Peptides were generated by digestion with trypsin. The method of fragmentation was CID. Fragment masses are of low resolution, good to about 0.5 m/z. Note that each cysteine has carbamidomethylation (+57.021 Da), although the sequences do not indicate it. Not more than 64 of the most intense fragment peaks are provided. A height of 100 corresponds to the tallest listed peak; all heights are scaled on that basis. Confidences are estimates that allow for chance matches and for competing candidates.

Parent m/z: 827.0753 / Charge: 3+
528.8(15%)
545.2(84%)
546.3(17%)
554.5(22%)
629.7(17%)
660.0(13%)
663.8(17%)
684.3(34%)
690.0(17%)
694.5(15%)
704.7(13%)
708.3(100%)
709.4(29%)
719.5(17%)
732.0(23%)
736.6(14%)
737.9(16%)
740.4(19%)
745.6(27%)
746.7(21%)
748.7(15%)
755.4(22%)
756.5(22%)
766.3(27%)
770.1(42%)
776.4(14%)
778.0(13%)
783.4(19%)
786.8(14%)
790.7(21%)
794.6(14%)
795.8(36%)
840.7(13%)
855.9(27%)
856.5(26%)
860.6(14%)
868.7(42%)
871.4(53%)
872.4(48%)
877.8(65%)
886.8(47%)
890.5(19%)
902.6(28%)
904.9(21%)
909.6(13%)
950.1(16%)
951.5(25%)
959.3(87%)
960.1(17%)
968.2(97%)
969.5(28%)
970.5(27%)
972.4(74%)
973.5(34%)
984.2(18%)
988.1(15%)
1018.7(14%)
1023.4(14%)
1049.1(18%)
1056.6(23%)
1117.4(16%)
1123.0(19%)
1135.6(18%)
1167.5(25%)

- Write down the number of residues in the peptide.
  The peptide has 22 residues.

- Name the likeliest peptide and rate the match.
  RLEWVATISSGGSYTYYPDSVK - 0.99

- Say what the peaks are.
  528.8 [b9++]; 545.2 [y5]; 546.3 [y5 M+1]; 684.3 [b5]; 708.3 [y6]; 709.4 [y6 M+1]; 755.4 [b6]; 871.4 [y7]; 886.8 [b16++]; 951.5 [b8-H2O]; 968.2 [b17++]; 969.5 [b8]; 972.4 [y8]; 973.5 [y8 M+1]; 1056.6 [b9]; 1135.6 [y9]